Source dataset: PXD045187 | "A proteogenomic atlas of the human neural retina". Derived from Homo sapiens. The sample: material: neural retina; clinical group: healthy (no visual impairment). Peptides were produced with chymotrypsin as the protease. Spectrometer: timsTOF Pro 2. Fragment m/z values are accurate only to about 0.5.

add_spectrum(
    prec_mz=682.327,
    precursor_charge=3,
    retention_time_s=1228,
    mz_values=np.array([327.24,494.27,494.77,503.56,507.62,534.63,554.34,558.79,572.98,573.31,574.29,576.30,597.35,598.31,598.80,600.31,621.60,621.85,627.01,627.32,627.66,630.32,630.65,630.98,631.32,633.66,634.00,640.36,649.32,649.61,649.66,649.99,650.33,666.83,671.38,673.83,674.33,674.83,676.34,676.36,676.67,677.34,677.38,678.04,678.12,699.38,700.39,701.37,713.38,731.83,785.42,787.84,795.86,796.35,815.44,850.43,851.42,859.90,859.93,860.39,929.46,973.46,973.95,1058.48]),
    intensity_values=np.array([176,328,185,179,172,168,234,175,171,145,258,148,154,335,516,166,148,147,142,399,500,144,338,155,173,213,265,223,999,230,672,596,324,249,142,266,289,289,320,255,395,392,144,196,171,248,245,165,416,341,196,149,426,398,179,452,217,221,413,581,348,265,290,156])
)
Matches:
- VGGIKEDTEEHHLRDYF - very high, 99%
Monoisotopic mass: 2043.9650 Da | Precursor neutral mass: 2043.959 Da
Peaks accounted for: 327.24 b4 | 494.27 y7++ | 558.79 y8++ | 598.31 b11++ | 600.31 y4 | 627.66 b16+++ | 630.65 y15+++ | 649.32 y16+++ | 666.83 b12++ | 673.83 y10++ | 676.67 precursor-H2O+++ | 699.38 b7 | 713.38 y5 | 795.86 y12++ | 850.43 y6 | 851.42 y6 M+1 | 859.93 y13++ | 929.46 b9 | 973.95 y16++ | 1058.48 b10